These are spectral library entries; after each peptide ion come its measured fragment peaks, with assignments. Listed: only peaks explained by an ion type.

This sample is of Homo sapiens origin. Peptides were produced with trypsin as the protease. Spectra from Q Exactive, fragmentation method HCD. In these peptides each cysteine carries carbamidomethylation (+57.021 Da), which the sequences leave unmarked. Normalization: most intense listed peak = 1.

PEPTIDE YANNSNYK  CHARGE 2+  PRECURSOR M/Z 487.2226
{"mz": 129.10, "i": 0.27} = y1-H2O+
{"mz": 130.09, "i": 0.09} = y1-NH3+
{"mz": 136.08, "i": 1.00} = imm(Y)
{"mz": 147.11, "i": 0.19} = y1+
{"mz": 207.11, "i": 0.44} = a2+
{"mz": 229.10, "i": 0.03} = internal NN
{"mz": 235.11, "i": 0.13} = b2+
{"mz": 310.18, "i": 0.04} = y2+
{"mz": 424.22, "i": 0.04} = y3+
{"mz": 511.25, "i": 0.06} = y4+
{"mz": 625.30, "i": 0.05} = y5+
{"mz": 722.31, "i": 0.04} = y6-NH3+
{"mz": 739.34, "i": 0.16} = y6+
{"mz": 793.35, "i": 0.03} = y7-NH3+
{"mz": 810.38, "i": 0.13} = y7+
How sure: 99%

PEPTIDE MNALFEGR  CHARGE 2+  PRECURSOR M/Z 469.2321
{"mz": 104.05, "i": 0.43} = imm(M)
{"mz": 120.08, "i": 1.00} = imm(F)
{"mz": 158.09, "i": 0.19} = y1-NH3+
{"mz": 175.12, "i": 0.66} = y1+
{"mz": 232.14, "i": 0.20} = y2+
{"mz": 246.09, "i": 0.27} = b2+
{"mz": 317.13, "i": 0.15} = b3+
{"mz": 508.25, "i": 0.31} = y4+
{"mz": 621.34, "i": 0.15} = y5+
{"mz": 692.37, "i": 0.22} = y6+
How sure: 99%